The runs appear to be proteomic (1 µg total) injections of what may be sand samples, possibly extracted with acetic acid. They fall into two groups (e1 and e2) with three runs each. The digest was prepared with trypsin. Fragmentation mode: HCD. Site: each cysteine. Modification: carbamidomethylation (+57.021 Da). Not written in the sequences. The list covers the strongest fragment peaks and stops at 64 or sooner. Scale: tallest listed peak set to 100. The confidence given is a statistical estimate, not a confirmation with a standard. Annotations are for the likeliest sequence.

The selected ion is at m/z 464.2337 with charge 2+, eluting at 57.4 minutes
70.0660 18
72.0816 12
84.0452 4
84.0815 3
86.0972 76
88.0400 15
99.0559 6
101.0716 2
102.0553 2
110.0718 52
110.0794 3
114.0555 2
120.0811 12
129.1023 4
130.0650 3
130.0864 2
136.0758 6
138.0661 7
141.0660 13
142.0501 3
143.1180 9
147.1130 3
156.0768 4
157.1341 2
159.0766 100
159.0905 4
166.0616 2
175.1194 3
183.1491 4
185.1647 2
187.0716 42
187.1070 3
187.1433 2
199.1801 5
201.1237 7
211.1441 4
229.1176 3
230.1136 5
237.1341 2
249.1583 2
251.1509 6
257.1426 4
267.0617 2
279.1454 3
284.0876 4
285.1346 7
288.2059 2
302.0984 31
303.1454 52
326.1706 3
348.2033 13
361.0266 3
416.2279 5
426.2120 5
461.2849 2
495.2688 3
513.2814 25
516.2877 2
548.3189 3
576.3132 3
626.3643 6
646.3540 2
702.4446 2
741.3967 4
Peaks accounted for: y(2)+ +HF at 303.15, y(3)+ +L at 416.23, y(4)+ +P at 513.28, y(4)++ at 257.14, y(5)+ +L at 626.36, y(6)+ +D at 741.40, b(2)+ +DA at 187.07, b(3)+ +D at 302.10, y(2)-H2O+ at 285.13, y(4)-H2O+ at 495.27, b(3)-H2O+ at 284.09, a(1)+ at 88.04, a(2)+ at 159.08, internal LP-CO at 183.15, internal DL-CO at 201.12, internal LP at 211.14, internal DL at 229.12, internal LH at 251.15, internal DLP at 326.17, internal PLH at 348.20, internal LPLH at 461.28, imm. P at 70.07, imm. L/I at 86.10, imm. H at 110.07, imm. F at 120.08
Candidates, best first:
1) DADLPLHF, probability 0.98
Chemical formula: C43H62N10O13
Precursor error: +3.3 ppm
Share of listed intensity explained: 77%
Backbone bonds with an ion: 5 of 7
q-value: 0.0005
Precursor neutral mass: 926.453 Da